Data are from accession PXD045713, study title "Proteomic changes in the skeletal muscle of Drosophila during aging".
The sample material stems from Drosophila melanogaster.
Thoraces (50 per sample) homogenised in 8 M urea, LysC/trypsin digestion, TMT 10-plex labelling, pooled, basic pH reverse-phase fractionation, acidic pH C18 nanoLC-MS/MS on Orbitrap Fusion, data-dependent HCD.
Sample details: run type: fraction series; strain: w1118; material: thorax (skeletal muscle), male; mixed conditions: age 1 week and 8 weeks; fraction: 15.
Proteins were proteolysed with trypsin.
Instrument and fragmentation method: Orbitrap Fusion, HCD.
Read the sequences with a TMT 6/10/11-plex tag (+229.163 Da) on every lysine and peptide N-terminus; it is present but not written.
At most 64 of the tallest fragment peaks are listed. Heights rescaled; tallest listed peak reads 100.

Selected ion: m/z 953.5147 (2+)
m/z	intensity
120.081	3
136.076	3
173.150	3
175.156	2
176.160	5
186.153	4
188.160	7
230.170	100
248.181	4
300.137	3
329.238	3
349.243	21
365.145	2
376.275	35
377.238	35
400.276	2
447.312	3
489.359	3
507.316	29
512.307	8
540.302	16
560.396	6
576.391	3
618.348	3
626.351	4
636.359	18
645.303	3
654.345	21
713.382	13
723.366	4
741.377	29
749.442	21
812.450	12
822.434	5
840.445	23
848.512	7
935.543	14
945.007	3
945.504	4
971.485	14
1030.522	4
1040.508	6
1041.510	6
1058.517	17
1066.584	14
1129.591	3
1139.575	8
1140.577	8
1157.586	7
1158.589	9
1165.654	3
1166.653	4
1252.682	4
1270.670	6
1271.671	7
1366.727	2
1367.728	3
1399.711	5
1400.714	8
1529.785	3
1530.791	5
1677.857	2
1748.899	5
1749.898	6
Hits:
1. FYNSVMSVLEMK (99%)
Formula: C81[13C]8H142N16[15N]2O23S2
Calculated monoisotopic mass: 1905.0146 Da
Error: +0.1 ppm
Explained intensity: 89%
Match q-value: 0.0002
Neutral mass: 1905.015 Da
Residues whose order the peaks leave open: none
Assignments: imm(F) 120.081 | imm(Y) 136.076 | tag ion 230.170 | a1 349.243 | int(YNS) 365.145 | y1 376.275 | b1 377.238 | y2 507.316 | a2 512.307 | b2 540.302 | y3-H2O 618.348 | a3 626.351 | y3 636.359 | b3 654.345 | a4 713.382 | b4-H2O 723.366 | b4 741.377 | y4 749.442 | a5 812.450 | b5-H2O 822.434 | b5 840.445 | y5 848.512 | y6 935.543 | p-NH3++ 945.007 | p-NH3++ isotope 945.504 | b6 971.485 | a7 1030.522 | b7-H2O 1040.508 | b7-H2O isotope 1041.510 | b7 1058.517 | y7 1066.584 | a8 1129.591 | b8-H2O 1139.575 | b8-H2O isotope 1140.577 | b8 1157.586 | b8 isotope 1158.589 | y8 1165.654 | y9 1252.682 | b9 1270.670 | b9 isotope 1271.671 | y10 1366.727 | y10 isotope 1367.728 | b10 1399.711 | b10 isotope 1400.714 | y11 1529.785 | y11 isotope 1530.791